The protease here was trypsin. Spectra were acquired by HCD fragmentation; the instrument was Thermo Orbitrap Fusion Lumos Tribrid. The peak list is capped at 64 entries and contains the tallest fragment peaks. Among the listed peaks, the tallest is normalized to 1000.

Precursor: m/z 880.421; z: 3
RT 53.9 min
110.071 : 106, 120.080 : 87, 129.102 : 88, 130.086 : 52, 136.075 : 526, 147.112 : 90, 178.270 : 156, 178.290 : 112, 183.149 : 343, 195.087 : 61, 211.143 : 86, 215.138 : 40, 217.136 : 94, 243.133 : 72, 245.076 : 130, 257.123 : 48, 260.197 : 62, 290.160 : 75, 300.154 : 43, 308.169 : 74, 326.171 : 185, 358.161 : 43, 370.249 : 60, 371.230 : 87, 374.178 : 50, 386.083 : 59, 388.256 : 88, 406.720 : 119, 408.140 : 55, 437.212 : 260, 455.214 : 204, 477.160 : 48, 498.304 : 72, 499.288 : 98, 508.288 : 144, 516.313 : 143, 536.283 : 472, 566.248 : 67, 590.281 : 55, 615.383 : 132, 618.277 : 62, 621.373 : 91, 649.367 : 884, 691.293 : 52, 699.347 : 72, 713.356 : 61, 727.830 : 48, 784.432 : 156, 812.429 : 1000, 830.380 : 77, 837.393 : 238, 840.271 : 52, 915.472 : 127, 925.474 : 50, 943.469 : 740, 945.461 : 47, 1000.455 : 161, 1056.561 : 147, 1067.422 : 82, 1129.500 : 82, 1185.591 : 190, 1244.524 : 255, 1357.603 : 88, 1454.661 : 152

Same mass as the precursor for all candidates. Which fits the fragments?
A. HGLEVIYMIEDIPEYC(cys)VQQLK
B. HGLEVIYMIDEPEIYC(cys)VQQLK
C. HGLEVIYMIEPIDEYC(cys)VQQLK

Choice C, HGLEVIYMIEPIDEYC(cys)VQQLK.

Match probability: 0.90
Ion assignments: {"immonium H": 110.071, "y1-H2O+": 129.102, "y1-NH3+": 130.086, "immonium Y": 136.075, "y1+": 147.112, "PI-CO internal": 183.149, "b2+": 195.087, "PI internal": 211.143, "LE-CO internal": 215.138, "LE internal": 243.133, "DE internal": 245.076, "QQ internal": 257.123, "y2+": 260.197, "b3-H2O+": 290.160, "GLE internal": 300.154, "b3+": 308.169, "PID internal": 326.171, "IDE internal": 358.161, "y3-NH3+": 371.230, "YC(cys) internal": 386.083, "y3+": 388.256, "b7++": 406.720, "DEY internal": 408.140, "b4+": 437.212, "EPID internal": 455.214, "y4-H2O+": 498.304, "y4-NH3+": 499.288, "a5+": 508.288, "y4+": 516.313, "b5+": 536.283, "y5+": 615.383, "PIDEY internal": 618.277, "a6+": 621.373, "b6+": 649.367, "y11++": 727.830, "a7+": 784.432, "b7+": 812.429, "y6+": 837.393, "a8+": 915.472, "b8+": 943.469, "y7+": 1000.455, "b9+": 1056.561, "y8+": 1129.500, "b10+": 1185.591, "y9+": 1244.524, "y10+": 1357.603, "y11+": 1454.661}